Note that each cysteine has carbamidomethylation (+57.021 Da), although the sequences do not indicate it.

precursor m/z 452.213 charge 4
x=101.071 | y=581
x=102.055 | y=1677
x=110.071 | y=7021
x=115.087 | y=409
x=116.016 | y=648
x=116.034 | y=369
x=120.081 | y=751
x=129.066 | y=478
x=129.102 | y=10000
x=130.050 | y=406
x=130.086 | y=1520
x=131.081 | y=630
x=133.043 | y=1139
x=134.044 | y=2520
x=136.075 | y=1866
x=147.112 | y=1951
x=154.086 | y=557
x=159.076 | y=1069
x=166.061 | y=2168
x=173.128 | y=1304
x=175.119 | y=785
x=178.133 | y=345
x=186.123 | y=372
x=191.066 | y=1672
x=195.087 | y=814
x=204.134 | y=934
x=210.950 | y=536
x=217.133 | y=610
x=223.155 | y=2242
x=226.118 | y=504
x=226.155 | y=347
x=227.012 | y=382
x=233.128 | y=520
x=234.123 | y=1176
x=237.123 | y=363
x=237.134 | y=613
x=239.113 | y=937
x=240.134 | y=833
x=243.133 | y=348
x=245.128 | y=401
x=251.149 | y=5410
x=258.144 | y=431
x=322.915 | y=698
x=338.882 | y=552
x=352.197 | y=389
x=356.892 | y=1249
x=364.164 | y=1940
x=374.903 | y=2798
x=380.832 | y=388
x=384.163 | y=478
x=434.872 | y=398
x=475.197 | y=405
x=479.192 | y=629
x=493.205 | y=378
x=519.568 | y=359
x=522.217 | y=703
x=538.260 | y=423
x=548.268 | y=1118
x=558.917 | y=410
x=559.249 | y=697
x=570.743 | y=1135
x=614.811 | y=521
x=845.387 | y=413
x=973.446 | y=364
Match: IHTGEKPFECKDCGK, 0.75; else IHTGEKPYVCQECGK, 0.10; else IHTGEKPYICNECGK, 0.05
Another sequence also explains some of the peaks.
Neutral mass: 1804.823 Da
Ion assignments (top candidate):
147.112	y1
204.134	y2
364.164	y3
479.192	y4
384.163	y6^2
522.217	y8^2
570.743	y9^2
380.832	y9^3
251.149	b2
352.197	b3
538.260	b5
129.102	y1-H2O
130.086	y1-NH3
186.123	y2-H2O
223.155	a2
102.055	E immonium
110.071	H immonium
120.081	F immonium
133.043	C(cam) immonium

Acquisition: Taxon: Homo sapiens. Sample details: method: strong cation exchange fractionation; extract: strong cation exchange peptide fraction; fraction: SCX fraction X. Fragmentation technique: HCD.